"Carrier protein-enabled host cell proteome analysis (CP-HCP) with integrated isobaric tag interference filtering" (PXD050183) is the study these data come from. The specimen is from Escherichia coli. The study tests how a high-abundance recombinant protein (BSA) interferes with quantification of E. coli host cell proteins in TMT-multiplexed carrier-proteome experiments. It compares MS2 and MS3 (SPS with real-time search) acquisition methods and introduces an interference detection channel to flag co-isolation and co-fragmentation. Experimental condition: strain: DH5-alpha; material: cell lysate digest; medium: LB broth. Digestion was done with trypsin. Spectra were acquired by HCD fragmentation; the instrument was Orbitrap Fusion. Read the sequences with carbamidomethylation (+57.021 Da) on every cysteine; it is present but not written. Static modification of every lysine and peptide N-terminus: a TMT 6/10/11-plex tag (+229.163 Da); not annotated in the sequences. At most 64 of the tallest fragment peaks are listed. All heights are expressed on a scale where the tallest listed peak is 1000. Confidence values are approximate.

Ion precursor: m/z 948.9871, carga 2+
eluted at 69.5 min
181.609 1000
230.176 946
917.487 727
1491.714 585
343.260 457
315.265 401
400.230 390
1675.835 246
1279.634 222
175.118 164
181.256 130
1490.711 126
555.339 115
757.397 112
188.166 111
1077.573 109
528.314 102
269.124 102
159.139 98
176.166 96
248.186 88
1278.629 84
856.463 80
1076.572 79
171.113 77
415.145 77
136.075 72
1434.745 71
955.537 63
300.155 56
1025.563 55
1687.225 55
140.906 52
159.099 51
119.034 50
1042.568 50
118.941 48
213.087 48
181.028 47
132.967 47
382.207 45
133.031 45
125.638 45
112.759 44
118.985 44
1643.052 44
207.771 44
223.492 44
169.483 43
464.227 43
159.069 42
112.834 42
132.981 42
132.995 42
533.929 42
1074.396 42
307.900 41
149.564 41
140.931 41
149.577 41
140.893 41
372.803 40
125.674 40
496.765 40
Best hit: LPDSDVVSIYDAAM[Oxidation]R
Estimated probability: 0.99
Mods: oxidation on M14; Precursor error: +5.0 ppm; Intensity explained: 23%; Backbone bonds with an ion: 8 of 14; Protein: Aconitate hydratase A (acnA, P25516); Location: 742-756; Observed mass: 1895.960 Da; Termini: one end was not made by the enzyme
Annotation:
Y immonium: 136.075
y1: 175.118
a1: 315.265
b1: 343.260
y4-CH4SO: 400.230
y4: 464.227
b3: 555.339
b5: 757.397
b6: 856.463
b7: 955.537
b8: 1042.568